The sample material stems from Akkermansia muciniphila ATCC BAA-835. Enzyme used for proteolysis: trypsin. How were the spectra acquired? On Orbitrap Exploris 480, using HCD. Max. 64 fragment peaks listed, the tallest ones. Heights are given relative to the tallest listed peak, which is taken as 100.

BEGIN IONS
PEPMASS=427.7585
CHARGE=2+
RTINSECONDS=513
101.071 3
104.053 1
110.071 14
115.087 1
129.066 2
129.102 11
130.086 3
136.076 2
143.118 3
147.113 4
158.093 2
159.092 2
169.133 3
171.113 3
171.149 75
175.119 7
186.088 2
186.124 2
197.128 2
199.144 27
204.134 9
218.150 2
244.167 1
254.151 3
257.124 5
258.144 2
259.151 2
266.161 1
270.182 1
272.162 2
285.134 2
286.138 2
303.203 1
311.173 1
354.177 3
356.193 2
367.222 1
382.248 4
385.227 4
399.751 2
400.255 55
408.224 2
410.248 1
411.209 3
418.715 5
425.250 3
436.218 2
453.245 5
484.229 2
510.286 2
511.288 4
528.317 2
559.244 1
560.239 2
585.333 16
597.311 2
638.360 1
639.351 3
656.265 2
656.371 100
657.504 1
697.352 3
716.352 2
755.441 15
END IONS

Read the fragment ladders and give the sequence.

A precursor at m/z 427.7585 with charge 2+ means a neutral mass of 853.502 Da.

y fragments, read from the C-terminus, starting with one water and one proton (19.018):
y1 147.113: +128.095 = K
y2 204.134: +57.021 = G
y3 303.203: +99.069 = V
y4 400.255: +97.052 = P
y5 528.317: +128.062 = Q
y6 585.333: +57.016 = G
y7 656.371: +71.038 = A
y8 755.441: +99.070 = V
From: last y ion; to: whole peptide (MH+); difference: 99.07 = V

Reading from the N-terminal end, the b series starts at a proton (1.007):
b2 199.144: +198.137 = tentatively V + V
b3 270.182: +71.038 = A

The assignment is VVAGQPVGK, and calculation gives its mass as 853.502 Da.

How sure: 0.99
Ions assigned: 101.071: Q immonium, 129.066: int AG, 129.102: y1-H2O, 130.086: y1-NH3, 143.118: int VA-CO, 147.113: y1, 158.093: int GQ-CO, 169.133: int PV-CO, 171.113: int VA, 171.149: a2, 186.088: int GQ, 186.124: y2-H2O, 197.128: int PV, 199.144: b2, 204.134: y2, 254.151: int PVG, 257.124: int AGQ, 270.182: b3, 303.203: y3, 354.177: int AGQP, 356.193: int VAGQ, 400.255: y4, 511.288: y5-NH3, 528.317: y5, 585.333: y6, 639.351: y7-NH3, 656.371: y7, 755.441: y8